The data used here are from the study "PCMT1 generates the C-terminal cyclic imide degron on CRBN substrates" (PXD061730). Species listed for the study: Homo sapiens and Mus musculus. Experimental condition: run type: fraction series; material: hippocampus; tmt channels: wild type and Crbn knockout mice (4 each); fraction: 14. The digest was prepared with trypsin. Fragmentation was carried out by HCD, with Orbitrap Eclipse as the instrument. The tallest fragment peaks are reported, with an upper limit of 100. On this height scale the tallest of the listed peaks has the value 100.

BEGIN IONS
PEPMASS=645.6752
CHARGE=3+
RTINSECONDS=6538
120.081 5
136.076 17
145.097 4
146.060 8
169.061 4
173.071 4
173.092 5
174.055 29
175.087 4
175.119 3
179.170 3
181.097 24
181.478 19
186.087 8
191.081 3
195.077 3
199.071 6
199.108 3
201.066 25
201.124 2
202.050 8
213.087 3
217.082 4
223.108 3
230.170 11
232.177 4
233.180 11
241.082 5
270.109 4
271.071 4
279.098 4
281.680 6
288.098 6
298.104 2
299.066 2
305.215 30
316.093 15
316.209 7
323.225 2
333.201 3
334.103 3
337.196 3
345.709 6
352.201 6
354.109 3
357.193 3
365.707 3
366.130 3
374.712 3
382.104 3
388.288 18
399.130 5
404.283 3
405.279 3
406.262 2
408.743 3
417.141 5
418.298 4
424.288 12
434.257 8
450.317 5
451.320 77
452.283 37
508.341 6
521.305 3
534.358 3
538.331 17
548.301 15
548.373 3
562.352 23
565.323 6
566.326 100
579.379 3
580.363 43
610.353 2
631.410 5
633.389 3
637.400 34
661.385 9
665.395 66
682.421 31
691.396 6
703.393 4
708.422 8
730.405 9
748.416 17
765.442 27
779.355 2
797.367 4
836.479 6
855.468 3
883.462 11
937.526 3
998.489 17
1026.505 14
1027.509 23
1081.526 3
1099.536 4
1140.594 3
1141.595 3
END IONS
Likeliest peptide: [+304.2071]-FNVW[+31.9898]DTAGQEK[+304.2071]
Reliability: very likely
Elemental formula: C74[13C]14H133N17[15N]4O27 | Calculated mass: 1934.0031 Da | Backbone bonds with an ion: 10 of 10 | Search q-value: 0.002 | Measured neutral mass: 1934.004 Da | Stretches of unproven order: none
Annotation: 451.320 [y1], 580.363 [y2], 708.422 [y3], 765.442 [y4], 836.479 [y5], 937.526 [y6], 452.283 [b1], 566.326 [b2], 665.395 [b3], 883.462 [b4], 998.489 [b5], 1099.536 [b6], 562.352 [y2-H2O], 281.680 [y2-H2O²⁺], 691.396 [y3-NH3], 345.709 [y3-H2O²⁺], 748.416 [y4-NH3], 374.712 [y4-NH3²⁺], 1081.526 [b6-H2O], 424.288 [a1], 538.331 [a2], 637.400 [a3], 855.468 [a4], 145.097 [int. TA-CO], 173.092 [int. TA], 186.087 [int. GQ], 199.071 [int. DT-H2O], 217.082 [int. DT], 334.103 [int. W[+31.9898]D], 120.081 [Imm-F], 305.215 [intact tag]